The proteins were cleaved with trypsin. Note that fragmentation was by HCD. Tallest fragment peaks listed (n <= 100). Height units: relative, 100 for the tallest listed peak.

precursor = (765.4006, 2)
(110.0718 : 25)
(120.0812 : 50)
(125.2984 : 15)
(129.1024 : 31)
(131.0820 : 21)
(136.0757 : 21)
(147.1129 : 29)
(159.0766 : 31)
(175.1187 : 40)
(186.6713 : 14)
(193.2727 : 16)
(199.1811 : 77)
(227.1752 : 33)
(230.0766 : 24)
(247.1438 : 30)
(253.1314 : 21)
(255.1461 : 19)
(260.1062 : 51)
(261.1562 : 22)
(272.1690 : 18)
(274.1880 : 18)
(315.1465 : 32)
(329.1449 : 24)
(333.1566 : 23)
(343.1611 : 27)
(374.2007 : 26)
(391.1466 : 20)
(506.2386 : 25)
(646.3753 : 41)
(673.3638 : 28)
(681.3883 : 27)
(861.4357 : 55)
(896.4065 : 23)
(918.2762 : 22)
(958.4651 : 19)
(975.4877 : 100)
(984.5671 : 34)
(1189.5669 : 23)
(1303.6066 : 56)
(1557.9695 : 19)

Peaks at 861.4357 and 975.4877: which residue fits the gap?
The gap is 114.0520, which matches asparagine (N), residue mass 114.0429.

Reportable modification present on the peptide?
Nope.

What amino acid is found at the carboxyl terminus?
Arginine, written R.

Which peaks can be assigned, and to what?
y1 +R at 175.1187; y2 +V at 274.1880; y6 at 673.3638; y8 +TS at 861.4357; y9 +N at 975.4877; y11 +DV at 1189.5669; y12 +N at 1303.6066; b2 +II at 227.1752; y9-17 at 958.4651; a2 at 199.1811; int NDV at 329.1449; int IND at 343.1611

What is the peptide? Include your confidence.
IINDVNTSGVNEVR, 0.99

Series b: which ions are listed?
b2.

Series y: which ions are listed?
y1, y2, y6, y8, y9, y11 and y12.